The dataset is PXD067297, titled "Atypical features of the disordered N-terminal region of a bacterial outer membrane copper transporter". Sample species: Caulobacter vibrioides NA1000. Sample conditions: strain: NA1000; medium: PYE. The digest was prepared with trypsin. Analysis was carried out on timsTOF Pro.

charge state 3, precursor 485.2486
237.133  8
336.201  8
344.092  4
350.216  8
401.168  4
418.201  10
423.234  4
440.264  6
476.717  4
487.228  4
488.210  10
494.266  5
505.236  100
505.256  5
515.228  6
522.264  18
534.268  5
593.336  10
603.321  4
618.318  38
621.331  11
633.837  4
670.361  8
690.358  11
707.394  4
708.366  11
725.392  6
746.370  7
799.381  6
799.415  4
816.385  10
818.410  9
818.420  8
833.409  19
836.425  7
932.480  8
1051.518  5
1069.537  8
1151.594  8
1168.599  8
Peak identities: y3+ = 418.201 | y4+ = 505.236 | y5+ = 618.318 | y6+ = 746.370 | y7+ = 833.409 | y8+ = 932.480 | y9+ = 1069.537 | y10+ = 1168.599 | b5+ = 522.264 | b6+ = 621.331 | b7+ = 708.366 | b8+ = 836.425 | y4-H2O+ = 487.228 | y4-NH3+ = 488.210 | y7-NH3+ = 816.385 | y9-H2O+ = 1051.518 | y10-NH3+ = 1151.594 | b6-H2O+ = 603.321 | b7-H2O+ = 690.358 | b8-H2O+ = 818.420 | a6+ = 593.336 | int. VH = 237.133 | int. VHV = 336.201 | int. LVH = 350.216 | int. VHVS = 423.234
Top hit: DGLVHVSQISNER
Reliability: 99%
Calculated monoisotopic mass: 1452.7321 Da
Backbone bonds with an ion: 8 of 12
Source protein: Polyribonucleotide nucleotidyltransferase (pnp, B8GWZ0)
Location: 648-660
Organism: Caulobacter vibrioides
Observed mass: 1452.724 Da